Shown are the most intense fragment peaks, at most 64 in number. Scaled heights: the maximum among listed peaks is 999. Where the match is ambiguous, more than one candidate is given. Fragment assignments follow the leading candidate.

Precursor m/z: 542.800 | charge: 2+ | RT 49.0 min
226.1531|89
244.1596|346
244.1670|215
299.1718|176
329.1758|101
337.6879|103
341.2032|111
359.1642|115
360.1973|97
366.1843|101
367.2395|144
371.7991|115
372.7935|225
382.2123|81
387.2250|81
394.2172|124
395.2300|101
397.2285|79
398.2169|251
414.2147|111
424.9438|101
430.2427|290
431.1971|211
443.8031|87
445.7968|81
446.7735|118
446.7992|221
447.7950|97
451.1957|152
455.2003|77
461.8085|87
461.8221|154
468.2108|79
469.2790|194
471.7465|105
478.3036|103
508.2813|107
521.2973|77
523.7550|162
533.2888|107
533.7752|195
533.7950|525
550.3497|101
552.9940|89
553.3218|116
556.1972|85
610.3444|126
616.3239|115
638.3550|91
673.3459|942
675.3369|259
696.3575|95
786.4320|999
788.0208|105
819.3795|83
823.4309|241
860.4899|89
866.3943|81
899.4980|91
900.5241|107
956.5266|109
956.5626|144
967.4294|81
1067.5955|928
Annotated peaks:
| m/z | ion |
|---|---|
| 226.1531 | y2-H2O |
| 244.1670 | y2 |
| 299.1718 | b3 |
| 395.2300 | b4-NH3 |
| 430.2427 | y3 |
| 469.2790 | b5 |
| 533.7950 | p-H2O++ |
| 616.3239 | y4 |
| 673.3459 | y5 |
| 786.4320 | y6 |
| 823.4309 | b7-H2O |
| 899.4980 | y7 |
| 956.5266 | y8 |
Peptide candidates:
* QGLLGWWPK, probability 0.99
PTMs: none
Elemental formula: C54H77N13O11
Theoretical neutral mass: 1083.5866 Da
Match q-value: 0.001
Protein match: Phosphonates import ATP-binding protein PhnC (phnC, Q9AB70)
Protein positions: 120-128
Protein's organism: Caulobacter vibrioides
Order not fixed by the main ion series: P8-K9

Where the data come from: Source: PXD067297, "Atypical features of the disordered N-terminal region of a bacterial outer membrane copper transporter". Taxon: Caulobacter vibrioides NA1000. Experimental condition: strain: NA1000; medium: PYE. For digestion, trypsin was used. Recorded on timsTOF Pro.